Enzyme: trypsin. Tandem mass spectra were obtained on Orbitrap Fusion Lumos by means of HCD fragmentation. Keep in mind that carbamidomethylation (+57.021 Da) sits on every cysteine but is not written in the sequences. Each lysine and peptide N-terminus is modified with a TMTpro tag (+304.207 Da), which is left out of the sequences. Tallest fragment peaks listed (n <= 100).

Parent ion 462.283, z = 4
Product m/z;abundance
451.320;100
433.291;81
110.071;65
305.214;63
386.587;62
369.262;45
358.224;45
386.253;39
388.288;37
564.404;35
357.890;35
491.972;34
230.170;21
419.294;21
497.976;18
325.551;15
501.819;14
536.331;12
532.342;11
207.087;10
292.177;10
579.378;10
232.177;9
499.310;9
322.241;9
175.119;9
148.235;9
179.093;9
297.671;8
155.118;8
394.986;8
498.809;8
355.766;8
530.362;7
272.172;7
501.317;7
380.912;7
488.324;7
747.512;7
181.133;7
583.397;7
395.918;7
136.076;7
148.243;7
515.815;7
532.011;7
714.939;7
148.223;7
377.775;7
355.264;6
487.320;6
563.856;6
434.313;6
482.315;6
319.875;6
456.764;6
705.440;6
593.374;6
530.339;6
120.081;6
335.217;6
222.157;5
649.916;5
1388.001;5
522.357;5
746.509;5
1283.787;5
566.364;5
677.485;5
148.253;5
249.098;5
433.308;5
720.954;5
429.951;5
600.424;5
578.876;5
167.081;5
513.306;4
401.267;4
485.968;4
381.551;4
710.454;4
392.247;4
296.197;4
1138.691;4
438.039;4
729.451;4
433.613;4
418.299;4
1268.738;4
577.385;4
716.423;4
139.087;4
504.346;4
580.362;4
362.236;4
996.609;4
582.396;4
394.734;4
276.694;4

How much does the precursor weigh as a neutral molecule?
Neutral mass = 4 × (m/z − 1.00728) = 1845.103 Da.

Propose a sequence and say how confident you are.
1. KQHS(ph)LLK [0.99]

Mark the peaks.
451.320 -> y1; 433.291 -> b2++; 110.071 -> H immonium; 305.214 -> tag ion; 369.262 -> b1++; 564.404 -> y2; 501.819 -> b3++; 536.331 -> b4-H3PO4++; 746.509 -> y4-H3PO4; 677.485 -> y3; 433.308 -> y1-H2O

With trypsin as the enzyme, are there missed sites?
Yes; the enzyme missed 1, after K1.

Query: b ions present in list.
b1, b2 and b3.

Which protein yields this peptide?
Small ribosomal subunit protein uS19 (RPS15, P62841), residues 52 to 58.